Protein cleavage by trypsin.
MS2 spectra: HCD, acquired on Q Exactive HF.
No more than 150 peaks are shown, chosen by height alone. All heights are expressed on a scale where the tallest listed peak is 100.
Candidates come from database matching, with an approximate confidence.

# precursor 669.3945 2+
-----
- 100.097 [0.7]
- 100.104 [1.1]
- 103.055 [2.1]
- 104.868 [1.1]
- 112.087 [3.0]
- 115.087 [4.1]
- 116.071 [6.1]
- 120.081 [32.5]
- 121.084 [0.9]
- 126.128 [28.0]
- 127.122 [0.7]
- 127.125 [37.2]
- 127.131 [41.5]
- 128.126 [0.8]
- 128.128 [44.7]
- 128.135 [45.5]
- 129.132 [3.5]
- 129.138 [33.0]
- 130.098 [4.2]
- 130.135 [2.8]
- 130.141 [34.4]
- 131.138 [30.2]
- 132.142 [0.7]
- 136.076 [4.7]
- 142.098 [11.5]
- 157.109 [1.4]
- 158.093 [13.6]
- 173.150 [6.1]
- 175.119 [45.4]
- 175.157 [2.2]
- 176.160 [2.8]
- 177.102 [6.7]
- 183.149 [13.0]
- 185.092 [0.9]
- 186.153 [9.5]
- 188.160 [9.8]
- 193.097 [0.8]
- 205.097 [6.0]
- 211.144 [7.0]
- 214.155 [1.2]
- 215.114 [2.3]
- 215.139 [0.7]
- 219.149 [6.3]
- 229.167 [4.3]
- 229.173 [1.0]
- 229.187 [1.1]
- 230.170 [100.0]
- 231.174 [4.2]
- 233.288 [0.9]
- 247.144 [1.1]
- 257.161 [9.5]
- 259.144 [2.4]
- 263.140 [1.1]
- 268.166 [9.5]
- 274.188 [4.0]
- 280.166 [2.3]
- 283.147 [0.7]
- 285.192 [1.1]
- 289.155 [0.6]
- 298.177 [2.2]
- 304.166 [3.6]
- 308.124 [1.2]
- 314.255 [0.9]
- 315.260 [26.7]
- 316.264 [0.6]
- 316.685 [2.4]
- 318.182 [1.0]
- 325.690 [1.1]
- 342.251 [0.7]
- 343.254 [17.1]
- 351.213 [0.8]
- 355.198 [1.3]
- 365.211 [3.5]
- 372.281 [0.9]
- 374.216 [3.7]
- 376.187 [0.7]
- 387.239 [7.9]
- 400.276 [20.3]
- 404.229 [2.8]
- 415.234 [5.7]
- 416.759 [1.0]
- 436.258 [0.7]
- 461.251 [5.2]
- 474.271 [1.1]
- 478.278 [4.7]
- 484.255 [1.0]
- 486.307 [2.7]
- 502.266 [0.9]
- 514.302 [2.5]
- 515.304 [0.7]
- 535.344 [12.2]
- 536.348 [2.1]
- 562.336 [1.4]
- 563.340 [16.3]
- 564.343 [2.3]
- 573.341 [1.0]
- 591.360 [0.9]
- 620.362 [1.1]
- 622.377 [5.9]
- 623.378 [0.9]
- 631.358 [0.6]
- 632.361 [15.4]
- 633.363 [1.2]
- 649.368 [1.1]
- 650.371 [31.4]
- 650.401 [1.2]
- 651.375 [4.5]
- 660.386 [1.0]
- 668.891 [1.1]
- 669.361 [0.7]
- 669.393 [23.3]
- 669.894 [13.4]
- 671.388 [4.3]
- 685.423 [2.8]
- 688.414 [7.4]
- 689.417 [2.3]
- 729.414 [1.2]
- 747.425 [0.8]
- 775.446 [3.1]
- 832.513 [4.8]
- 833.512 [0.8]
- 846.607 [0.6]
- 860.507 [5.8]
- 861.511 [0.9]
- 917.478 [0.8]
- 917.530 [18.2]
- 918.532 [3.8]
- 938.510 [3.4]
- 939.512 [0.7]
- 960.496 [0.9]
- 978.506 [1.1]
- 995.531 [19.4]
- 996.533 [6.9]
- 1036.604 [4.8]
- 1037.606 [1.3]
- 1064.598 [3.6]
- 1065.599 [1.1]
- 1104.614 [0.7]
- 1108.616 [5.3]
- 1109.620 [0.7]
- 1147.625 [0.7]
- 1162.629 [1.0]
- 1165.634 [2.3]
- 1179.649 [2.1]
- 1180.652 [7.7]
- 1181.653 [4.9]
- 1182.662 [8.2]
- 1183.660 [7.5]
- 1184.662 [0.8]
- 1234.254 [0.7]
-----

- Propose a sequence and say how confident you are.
  (tmt)-LGYSPIGFVR, probability 0.99

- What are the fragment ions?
  y1 = 175.119; y2 = 274.188; y4 = 478.278; y5 = 591.360; y6 = 688.414; y7 = 775.446; y8 = 938.510; y9 = 995.531; b1 = 343.254; b2 = 400.276; b3 = 563.340; b4 = 650.371; b5 = 747.425; b6 = 860.507; b7 = 917.530; b8 = 1064.598; y1-H2O = 157.109; y1-NH3 = 158.093; y2-NH3 = 257.161; y3-NH3 = 404.229; y4-NH3 = 461.251; y6-NH3 = 671.388; y9-NH3 = 978.506; b4-H2O = 632.361; b5-H2O = 729.414; a1 = 315.260; a2 = 372.281; a3 = 535.344; a4 = 622.377; a6 = 832.513; a8 = 1036.604; precursor-H2O++ = 660.386; precursor++ = 669.393; internal-GF-CO = 177.102; internal-PI-CO = 183.149; internal-SP = 185.092; internal-GF = 205.097; internal-PI = 211.144; internal-FV-CO = 219.149; internal-FV = 247.144; internal-PIG = 268.166; internal-SPI-H2O = 280.166; internal-SPI = 298.177; internal-GFV = 304.166; internal-GYS = 308.124; internal-IGF = 318.182; internal-SPIG = 355.198; internal-PIGF = 415.234; internal-PIGFV = 514.302; immonium R-NH3 = 112.087; immonium F = 120.081; immonium Y = 136.076; whole tag = 230.170; reporter ion = 126.128; reporter ion = 127.122; reporter ion = 127.125; reporter ion = 127.131; reporter ion = 128.126; reporter ion = 128.128; reporter ion = 128.135; reporter ion = 129.132; reporter ion = 129.138; reporter ion = 130.135; reporter ion = 130.141; reporter ion = 131.138; immonium F M+1 = 121.084; reporter ion M+1 = 132.142; whole tag M+1 = 231.174; a1 M+1 = 316.264; internal-PIGFV M+1 = 515.304; a3 M+1 = 536.348; b3 M+1 = 564.343; a4 M+1 = 623.378; b4-H2O M+1 = 633.363; b4 M+1 = 651.375; precursor++ M+1 = 669.894; y6 M+1 = 689.417; a6 M+1 = 833.512; b6 M+1 = 861.511; b7 M+1 = 918.532; y8 M+1 = 939.512; y9 M+1 = 996.533; a8 M+1 = 1037.606; b8 M+1 = 1065.599

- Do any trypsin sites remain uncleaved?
  No missed cleavages.